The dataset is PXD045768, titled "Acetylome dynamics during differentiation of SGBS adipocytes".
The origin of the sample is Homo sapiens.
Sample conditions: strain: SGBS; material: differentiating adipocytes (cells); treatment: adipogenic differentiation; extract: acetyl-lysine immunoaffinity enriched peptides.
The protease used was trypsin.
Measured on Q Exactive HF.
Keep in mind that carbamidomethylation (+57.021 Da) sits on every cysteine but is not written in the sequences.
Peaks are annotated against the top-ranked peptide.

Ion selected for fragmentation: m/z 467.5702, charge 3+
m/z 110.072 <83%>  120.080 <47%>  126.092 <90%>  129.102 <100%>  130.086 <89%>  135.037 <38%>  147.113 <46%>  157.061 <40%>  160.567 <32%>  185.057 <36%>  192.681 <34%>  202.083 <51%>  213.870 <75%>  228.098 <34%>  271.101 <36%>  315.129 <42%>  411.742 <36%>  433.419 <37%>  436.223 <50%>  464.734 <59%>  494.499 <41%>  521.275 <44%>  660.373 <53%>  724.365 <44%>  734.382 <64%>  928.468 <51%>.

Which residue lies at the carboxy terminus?
That is lysine (K).

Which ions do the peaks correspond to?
{"imm(H)": 110.072, "y1-H2O": 129.102, "y1-NH3": 130.086, "y1": 147.113, "b2-NH3": 185.057, "b2": 202.083, "b3-H2O": 271.101, "y7++": 436.223, "y8++": 464.734, "y4": 521.275, "y6": 734.382, "y8": 928.468}

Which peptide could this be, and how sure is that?
SNSALGHVNCTIK, 0.99

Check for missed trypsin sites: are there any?
Zero.